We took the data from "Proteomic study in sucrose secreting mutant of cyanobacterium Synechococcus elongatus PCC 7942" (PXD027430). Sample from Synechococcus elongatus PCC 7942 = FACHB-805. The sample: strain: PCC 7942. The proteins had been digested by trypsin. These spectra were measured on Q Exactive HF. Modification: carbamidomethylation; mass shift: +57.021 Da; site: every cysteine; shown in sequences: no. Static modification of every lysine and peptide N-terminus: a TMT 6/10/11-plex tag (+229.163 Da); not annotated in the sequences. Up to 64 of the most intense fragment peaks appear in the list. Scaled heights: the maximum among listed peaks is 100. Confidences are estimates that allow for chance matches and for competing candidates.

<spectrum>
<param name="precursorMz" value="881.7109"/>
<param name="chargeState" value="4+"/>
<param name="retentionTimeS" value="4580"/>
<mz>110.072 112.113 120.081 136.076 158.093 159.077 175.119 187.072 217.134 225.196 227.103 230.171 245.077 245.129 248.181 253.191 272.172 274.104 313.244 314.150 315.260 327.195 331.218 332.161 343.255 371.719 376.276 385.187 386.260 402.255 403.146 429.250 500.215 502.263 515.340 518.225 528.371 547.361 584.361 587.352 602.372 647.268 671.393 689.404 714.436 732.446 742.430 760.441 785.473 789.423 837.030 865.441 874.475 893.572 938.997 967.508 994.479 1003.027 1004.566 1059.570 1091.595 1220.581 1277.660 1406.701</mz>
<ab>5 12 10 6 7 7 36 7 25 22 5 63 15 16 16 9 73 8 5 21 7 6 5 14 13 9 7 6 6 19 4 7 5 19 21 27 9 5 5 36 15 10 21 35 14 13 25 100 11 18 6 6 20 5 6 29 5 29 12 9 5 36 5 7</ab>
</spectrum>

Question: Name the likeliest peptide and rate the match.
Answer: TAISSAPFSADEIAGEGIKPEEYDAIVER - 0.99

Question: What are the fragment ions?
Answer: 175.12 [y(1)+], 587.35 [y(5)+], 865.44 [y(7)+], 994.48 [y(8)+], 1220.58 [y(10)+], 789.42 [y(11)++], 874.48 [y(13)++], 939.00 [y(14)++], 967.51 [y(15)++], 1003.03 [y(16)++], 1059.57 [y(17)++], 331.22 [b(1)+], 402.26 [b(2)+], 515.34 [b(3)+], 602.37 [b(4)+], 689.40 [b(5)+], 760.44 [b(6)+], 1004.57 [b(8)+], 1091.60 [b(9)+], 1277.66 [b(11)+], 1406.70 [b(12)+], 158.09 [y(1)-NH3+], 584.36 [b(4)-H2O+], 671.39 [b(5)-H2O+], 742.43 [b(6)-H2O+], 732.45 [a(6)+], 159.08 [internal SA], 187.07 [internal AD], 217.13 [internal PF-CO], 227.10 [internal PE], 245.08 [internal DE], 245.13 [internal PF], 274.10 [internal SAD], 314.15 [internal PFS-H2O], 332.16 [internal PFS], 403.15 [internal SADE], 518.23 [internal PFSAD], 528.37 [internal GIK], 647.27 [internal PFSADE], 120.08 [Imm-F], 136.08 [Imm-Y], 230.17 [tag ion]

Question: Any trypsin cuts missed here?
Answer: Missed sites: 0.

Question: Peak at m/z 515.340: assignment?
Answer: m/z 515.340 is assigned as b(3)+, that is, the first 3 residues (TAI), charge 1+.

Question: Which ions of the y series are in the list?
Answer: y1, y5, y7, y8, y10, y11, y13, y14, y15, y16 and y17.

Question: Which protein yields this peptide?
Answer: Phosphoribosylformylglycinamidine synthase subunit PurL (purL, Q55041), residues 2 to 30.